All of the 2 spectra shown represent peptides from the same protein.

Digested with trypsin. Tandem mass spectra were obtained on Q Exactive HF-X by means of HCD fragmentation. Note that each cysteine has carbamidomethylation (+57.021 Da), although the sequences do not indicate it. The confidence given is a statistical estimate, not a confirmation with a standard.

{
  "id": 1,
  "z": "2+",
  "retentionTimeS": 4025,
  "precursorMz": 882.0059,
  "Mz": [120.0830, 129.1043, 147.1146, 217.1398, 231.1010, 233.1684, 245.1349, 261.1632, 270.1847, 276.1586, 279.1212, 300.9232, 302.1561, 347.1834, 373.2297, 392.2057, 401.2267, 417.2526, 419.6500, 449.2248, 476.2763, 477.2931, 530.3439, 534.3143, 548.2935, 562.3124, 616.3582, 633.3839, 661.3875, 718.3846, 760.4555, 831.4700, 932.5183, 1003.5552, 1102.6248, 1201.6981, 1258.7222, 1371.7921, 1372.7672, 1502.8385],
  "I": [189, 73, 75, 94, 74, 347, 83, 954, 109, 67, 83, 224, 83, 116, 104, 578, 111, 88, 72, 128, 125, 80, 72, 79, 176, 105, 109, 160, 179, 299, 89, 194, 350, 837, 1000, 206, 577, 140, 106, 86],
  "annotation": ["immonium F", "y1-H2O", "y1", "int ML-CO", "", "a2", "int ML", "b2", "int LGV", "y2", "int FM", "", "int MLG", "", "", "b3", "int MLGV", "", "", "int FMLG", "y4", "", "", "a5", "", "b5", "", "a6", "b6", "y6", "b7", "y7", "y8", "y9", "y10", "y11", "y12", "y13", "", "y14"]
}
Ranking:
  LFMLGVVATINQSLEK (confident, 99%)

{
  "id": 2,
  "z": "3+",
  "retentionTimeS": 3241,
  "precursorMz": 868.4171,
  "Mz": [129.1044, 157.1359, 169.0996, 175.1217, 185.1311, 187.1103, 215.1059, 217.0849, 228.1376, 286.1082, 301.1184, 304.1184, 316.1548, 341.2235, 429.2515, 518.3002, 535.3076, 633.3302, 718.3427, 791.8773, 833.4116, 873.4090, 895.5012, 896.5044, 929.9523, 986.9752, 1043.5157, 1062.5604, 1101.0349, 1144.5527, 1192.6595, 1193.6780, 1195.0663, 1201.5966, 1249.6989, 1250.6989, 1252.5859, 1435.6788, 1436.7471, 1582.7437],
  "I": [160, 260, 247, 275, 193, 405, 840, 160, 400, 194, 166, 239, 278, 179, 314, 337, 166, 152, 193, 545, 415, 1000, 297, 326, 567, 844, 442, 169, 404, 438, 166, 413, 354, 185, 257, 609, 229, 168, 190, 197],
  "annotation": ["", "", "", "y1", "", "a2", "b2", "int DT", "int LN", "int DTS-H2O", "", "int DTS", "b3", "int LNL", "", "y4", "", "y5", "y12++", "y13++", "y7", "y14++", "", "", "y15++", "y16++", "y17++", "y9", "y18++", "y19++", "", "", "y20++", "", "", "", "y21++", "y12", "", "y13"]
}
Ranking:
  VDTSDLNLYFDEETKAEDLTER (confident, 99%)

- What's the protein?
  Translation initiation factor IF-2 (infB, A0A1D2K5S3, Brochothrix thermosphacta).

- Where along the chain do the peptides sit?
  LFMLGVVATINQSLEK (220-235), VDTSDLNLYFDEETKAEDLTER (255-276).

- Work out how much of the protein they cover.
  The peptides cover 38 of the 777 residues, i.e. 5%.